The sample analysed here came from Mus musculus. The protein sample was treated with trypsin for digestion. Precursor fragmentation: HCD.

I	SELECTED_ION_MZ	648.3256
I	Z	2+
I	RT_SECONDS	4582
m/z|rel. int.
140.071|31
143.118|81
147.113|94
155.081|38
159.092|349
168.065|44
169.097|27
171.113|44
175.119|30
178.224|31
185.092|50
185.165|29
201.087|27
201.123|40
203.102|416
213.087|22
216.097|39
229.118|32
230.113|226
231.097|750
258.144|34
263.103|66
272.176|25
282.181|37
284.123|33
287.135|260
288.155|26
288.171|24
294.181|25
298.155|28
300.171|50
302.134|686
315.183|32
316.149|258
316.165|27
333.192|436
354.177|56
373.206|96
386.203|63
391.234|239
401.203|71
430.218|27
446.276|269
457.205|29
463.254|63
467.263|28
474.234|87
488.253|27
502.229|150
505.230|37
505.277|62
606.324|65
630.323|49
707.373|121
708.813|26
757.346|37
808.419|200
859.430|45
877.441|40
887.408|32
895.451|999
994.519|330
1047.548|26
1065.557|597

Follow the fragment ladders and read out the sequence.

The 2+ precursor ion, m/z 648.3256, has neutral mass 1294.637 Da.

y ladder from the C-terminus, baseline water + proton = 19.018:
y1 147.113: +128.095 = K
y2 294.181: +147.068 = F
y3 391.234: +97.053 = P
y4 505.277: +114.043 = N
y5 606.324: +101.047 = T
y6 707.373: +101.049 = T
y7 808.419: +101.046 = T
y8 895.451: +87.032 = S
y9 994.519: +99.068 = V
y10 1065.557: +71.038 = A
The last y ion falls 230.09 short of MH+, which corresponds to tentatively E + T, order unknown

The b series is read from the N-terminus and starts from a proton (1.007):
b2 231.097: +230.090 = tentatively E + T, or M + V, order unknown
b3 302.134: +71.037 = A
b4 401.203: +99.069 = V

Result: <230.090>AVSTTTNPFK, incomplete where a mass is shown.

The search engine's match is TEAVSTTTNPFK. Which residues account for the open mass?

TE accounts for the 230.090 gap (calc. 230.090).
Calculated mass 1294.640 Da; observed 1294.637 Da.

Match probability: 0.99
Explained peaks:
147.113,y1
294.181,y2
391.234,y3
505.277,y4
606.324,y5
707.373,y6
808.419,y7
895.451,y8
994.519,y9
1065.557,y10
231.097,b2
302.134,b3
401.203,b4
488.253,y4-NH3
877.441,y8-H2O
1047.548,y10-H2O
213.087,b2-H2O
284.123,b3-H2O
887.408,b9-H2O
203.102,a2
373.206,a4
143.118,internal-AV-CO
171.113,internal-AV
201.087,internal-EA
216.097,internal-TN
258.144,internal-AVS
288.155,internal-VST